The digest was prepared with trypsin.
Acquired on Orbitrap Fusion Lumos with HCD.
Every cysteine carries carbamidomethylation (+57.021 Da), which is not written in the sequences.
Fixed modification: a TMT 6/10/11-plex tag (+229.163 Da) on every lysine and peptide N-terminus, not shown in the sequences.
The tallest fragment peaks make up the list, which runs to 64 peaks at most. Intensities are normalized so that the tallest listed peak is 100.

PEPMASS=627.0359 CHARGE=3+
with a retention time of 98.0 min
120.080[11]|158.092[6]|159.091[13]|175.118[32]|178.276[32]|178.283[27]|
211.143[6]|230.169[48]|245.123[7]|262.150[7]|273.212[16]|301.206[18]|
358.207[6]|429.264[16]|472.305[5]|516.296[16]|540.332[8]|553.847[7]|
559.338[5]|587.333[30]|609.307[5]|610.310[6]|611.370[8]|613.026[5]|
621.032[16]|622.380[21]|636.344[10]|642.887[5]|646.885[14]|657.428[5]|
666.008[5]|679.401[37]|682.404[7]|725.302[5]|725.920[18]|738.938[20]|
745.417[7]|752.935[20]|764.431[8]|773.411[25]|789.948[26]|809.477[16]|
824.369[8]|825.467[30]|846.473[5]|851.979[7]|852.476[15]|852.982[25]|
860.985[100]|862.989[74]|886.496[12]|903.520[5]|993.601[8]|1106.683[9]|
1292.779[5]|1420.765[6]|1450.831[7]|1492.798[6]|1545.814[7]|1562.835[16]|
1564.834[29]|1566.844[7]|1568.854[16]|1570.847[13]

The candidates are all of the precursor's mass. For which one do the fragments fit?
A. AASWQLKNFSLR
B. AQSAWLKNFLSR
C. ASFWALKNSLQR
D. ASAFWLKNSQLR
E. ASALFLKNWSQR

B (AQSAWLKNFLSR).

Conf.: very strong, 99%
Interpreted peaks: cleaved tag 230.169 | b8^2 679.401 | y1 175.118 | b4 587.333 | y11^2 789.948 | b5 773.411 | b7^2 622.380 | b9^2 752.935 | b1 301.206 | y10^2 725.920 | precursor-H2O^3 621.032 | b2 429.264 | b10^2 809.477 | b3 516.296 | a1 273.212 | y8^2 646.885 | imm. W 159.091 | b6 886.496 | imm. F 120.080 | y5 636.344 | y7 1106.683 | y6 993.601 | y2 262.150 | y9^2 682.404 | y7^2 553.847 | a5 745.417 | y2-NH3 245.123 | y10 1450.831 | y1-NH3 158.092 | y3-NH3 358.207 | WLK internal 657.428 | a4 559.338 | KN internal 472.305